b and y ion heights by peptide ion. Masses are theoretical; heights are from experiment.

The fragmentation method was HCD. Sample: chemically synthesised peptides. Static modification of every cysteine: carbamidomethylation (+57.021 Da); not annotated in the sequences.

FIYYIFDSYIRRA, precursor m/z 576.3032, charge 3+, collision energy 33
246.156/0.010 = y2,261.160/0.130 = b2,
383.222/0.230 = y6++,424.223/0.020 = b3,
440.735/0.010 = y7++,514.270/0.080 = y8++,
570.812/0.170 = y9++,652.343/0.300 = y10++,
733.875/1.000 = y11++,765.437/0.030 = y6,
790.417/0.070 = y12++

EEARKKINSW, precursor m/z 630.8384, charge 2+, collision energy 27
205.097/0.172 = y1,292.129/0.230 = y2,
406.172/0.149 = y3,485.277/0.506 = b8++,
501.796/0.839 = y8++,528.793/1.000 = b9++,
566.317/0.253 = y9++,614.326/0.115 = b5,
647.351/0.126 = y5,742.421/0.333 = b6,
855.505/0.414 = b7,969.548/0.138 = b8

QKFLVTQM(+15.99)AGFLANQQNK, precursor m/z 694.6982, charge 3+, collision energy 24
147.113/0.184 = y1,261.156/0.197 = y2,
389.214/0.092 = y3,404.229/0.079 = b3,
408.222/0.132 = y7++,423.248/0.053 = b7++,
481.756/0.092 = y8++,496.765/0.224 = b8++,
510.267/0.079 = y9++,532.284/0.158 = b9++,
560.795/0.171 = b10++,616.382/0.092 = b5,
619.303/0.263 = y11++,631.316/0.513 = y5,
634.329/0.224 = b11++,683.333/0.316 = y12++,
702.353/1.000 = y6,733.856/0.316 = y13++,
783.391/0.224 = y14++,815.437/0.671 = y7,
847.440/0.118 = b15++,913.467/0.132 = y16++,
962.505/0.276 = y8,992.523/0.079 = b8,
1019.527/0.500 = y9,1090.564/0.316 = y10,
1237.599/0.105 = y11,1267.650/0.092 = b11

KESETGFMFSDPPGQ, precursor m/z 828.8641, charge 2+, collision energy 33
147.076/0.160 = y1,204.098/0.060 = y2,
258.145/0.020 = b2,301.151/0.400 = y3,
345.177/0.010 = b3,398.203/1.000 = y4,
474.219/0.020 = b4,513.230/0.030 = y5,
575.267/0.030 = b5,632.289/0.020 = b6,
747.331/0.010 = y7,779.357/0.070 = b7,
910.398/0.070 = b8,1057.466/0.030 = b9,
1144.498/0.020 = b10,1259.525/0.110 = b11

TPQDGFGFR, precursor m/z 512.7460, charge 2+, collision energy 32
175.119/0.050 = y1,199.108/0.110 = b2,
322.187/0.020 = y2,327.166/0.020 = b3,
379.209/0.160 = y3,413.696/0.030 = y7++,
442.193/0.030 = b4,462.222/1.000 = y8++,
526.277/0.050 = y4,583.299/0.290 = y5,
698.326/0.420 = y6,826.384/0.360 = y7,
923.437/0.060 = y8